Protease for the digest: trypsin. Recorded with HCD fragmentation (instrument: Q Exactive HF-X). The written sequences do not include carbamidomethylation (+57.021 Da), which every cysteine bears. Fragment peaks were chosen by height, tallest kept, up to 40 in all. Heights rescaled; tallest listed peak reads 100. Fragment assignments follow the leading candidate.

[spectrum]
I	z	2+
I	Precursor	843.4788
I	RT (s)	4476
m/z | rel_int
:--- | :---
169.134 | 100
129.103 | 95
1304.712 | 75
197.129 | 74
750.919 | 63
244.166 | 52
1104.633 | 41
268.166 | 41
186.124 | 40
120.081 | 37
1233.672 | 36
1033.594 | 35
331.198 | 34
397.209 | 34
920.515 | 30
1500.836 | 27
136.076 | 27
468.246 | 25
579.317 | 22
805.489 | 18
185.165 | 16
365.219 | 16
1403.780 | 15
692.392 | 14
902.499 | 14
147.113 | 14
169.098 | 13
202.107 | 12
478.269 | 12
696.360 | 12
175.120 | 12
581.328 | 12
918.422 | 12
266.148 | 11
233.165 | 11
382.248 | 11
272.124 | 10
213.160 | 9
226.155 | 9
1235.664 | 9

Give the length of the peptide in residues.
Number of residues: 16.

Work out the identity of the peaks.
120.081 → Imm-F
129.103 → y(1)-18
147.113 → y(1)
169.098 → b(2)-17
169.134 → internal PV-28
186.124 → b(2)
197.129 → internal PV
226.155 → y(2)-18
244.166 → y(2)
266.148 → b(3)-17
268.166 → internal PVA
272.124 → internal AEA
331.198 → y(3)
365.219 → b(4)-17
382.248 → b(4)
397.209 → internal PVAE
468.246 → internal PVAEA
478.269 → y(4)
579.317 → y(5)
581.328 → internal PVAEAI
692.392 → y(6)
750.919 → y(14)^2+
805.489 → y(7)
902.499 → y(8)-18
920.515 → y(8)
1033.594 → y(9)
1104.633 → y(10)
1233.672 → y(11)
1304.712 → y(12)
1403.780 → y(13)
1500.836 → y(14)

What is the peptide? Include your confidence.
GKPVAEAIDLLTFSPK [0.99]

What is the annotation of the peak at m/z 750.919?
m/z: 750.919 | Ion: y(14)^2+ | Description: the last 14 residues (PVAEAIDLLTFSPK), charge 2+

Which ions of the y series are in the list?
y1, y2, y3, y4, y5, y6, y7, y8, y9, y10, y11, y12, y13 and y14.